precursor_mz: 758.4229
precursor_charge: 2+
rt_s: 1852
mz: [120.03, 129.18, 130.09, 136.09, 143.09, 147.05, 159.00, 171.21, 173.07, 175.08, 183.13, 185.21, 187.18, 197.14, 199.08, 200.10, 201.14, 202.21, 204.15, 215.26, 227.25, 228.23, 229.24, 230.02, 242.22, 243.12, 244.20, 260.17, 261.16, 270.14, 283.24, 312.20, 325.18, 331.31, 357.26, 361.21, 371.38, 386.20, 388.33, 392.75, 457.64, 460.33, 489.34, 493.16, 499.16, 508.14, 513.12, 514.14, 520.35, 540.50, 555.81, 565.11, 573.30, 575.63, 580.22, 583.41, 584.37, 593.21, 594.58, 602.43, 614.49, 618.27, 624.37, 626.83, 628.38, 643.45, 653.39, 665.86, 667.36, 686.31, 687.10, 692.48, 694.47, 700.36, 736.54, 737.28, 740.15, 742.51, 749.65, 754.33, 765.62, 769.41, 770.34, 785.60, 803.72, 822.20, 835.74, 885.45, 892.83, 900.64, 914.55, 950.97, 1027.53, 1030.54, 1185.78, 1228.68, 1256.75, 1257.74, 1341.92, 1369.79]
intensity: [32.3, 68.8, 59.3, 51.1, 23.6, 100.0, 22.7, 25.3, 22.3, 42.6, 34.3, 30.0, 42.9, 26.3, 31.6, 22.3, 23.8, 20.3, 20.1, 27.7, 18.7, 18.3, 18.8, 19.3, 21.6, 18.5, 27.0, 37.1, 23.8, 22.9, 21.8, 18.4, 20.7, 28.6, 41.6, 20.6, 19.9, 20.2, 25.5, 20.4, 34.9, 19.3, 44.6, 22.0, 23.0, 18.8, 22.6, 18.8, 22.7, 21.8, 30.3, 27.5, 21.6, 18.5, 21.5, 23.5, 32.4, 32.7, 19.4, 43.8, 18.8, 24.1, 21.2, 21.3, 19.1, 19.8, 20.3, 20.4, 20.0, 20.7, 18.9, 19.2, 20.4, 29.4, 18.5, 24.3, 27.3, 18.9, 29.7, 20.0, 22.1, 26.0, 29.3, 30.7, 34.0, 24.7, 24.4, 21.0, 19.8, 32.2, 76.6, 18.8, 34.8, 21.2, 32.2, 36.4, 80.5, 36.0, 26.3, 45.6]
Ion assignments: 147.05 = y1, 260.17 = y2, 331.31 = y3, 388.33 = y4, 489.34 = y5, 602.43 = y6, 270.14 = b2, 785.60 = b7, 914.55 = b8, 1027.53 = b9, 1185.78 = b11, 1256.75 = b12, 1369.79 = b13, 129.18 = y1-H2O, 628.38 = a6, 242.22 = a2 or y2-H2O, 749.65 = precursor-H2O^2, 1257.74 = b12 13C
Peptide call: IRGESIEEITGAIK
Reliability: very strong, 99%
Molecular formula: C65H114N18O23
Calculated mass: 1514.8304 Da
Matched intensity: 28%
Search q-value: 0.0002
Neutral mass: 1514.831 Da

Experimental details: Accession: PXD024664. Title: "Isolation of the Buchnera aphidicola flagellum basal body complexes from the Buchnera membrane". Biological source: Buchnera aphidicola str. APS (Acyrthosiphon pisum). Recorded for this sample: strain: APS (symbiont of Acyrthosiphon pisum); material: Buchnera cells isolated from pea aphids; host: Acyrthosiphon pisum line LSR1, 4th instar. Proteins were proteolysed with trypsin. Acquisition instrument: Orbitrap Fusion. MS2 resolution: low (0.5 m/z tolerance).